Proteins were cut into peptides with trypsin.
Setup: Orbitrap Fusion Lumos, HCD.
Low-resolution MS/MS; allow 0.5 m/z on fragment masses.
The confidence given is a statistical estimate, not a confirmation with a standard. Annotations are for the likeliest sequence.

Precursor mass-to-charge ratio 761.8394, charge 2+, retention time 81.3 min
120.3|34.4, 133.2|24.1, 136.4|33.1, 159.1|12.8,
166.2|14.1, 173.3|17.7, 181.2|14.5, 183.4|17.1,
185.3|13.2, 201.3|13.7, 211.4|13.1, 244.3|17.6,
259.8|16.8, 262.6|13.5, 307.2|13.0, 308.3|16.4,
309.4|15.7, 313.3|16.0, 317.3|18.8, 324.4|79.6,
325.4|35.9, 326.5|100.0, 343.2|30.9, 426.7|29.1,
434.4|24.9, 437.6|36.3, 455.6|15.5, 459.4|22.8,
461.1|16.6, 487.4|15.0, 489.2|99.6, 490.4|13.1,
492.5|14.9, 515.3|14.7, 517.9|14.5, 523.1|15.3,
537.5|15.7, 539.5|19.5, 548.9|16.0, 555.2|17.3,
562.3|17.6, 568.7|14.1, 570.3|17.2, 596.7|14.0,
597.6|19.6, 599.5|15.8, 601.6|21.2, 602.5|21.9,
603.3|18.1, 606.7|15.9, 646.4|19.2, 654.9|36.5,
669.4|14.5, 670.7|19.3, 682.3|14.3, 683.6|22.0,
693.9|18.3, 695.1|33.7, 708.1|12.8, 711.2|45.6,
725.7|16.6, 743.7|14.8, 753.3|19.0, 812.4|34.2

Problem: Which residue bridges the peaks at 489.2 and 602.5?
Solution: A residue mass of 113.1, that of leucine or isoleucine (L/I), matches the observed gap of 113.3.

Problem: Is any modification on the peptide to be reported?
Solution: Yes, this peptide has carbamidomethylation on C3 and carbamidomethylation on C11.

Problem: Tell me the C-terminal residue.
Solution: F = phenylalanine.

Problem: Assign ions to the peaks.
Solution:
- y2+, 326.5
- y3+, 489.2
- b6+, 711.2
- imm(F), 120.3
- y6+, 812.4
- imm(Y), 136.4
- b4+, 434.4
- y4+, 602.5
- parent-H2O++, 753.3
- b3-H2O+, 317.3
- y2-H2O+, 308.3
- y1+, 166.2
- y3+ iso1, 490.4
- a3+, 307.2

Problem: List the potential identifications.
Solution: SSC(+57.02)VYNPIIYC(+57.02)F, 0.99

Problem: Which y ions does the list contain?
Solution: y1, y2, y3, y4 and y6.

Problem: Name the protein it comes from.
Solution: Short-wave-sensitive opsin 1 (Opn1sw, P51491), residues 292 to 303.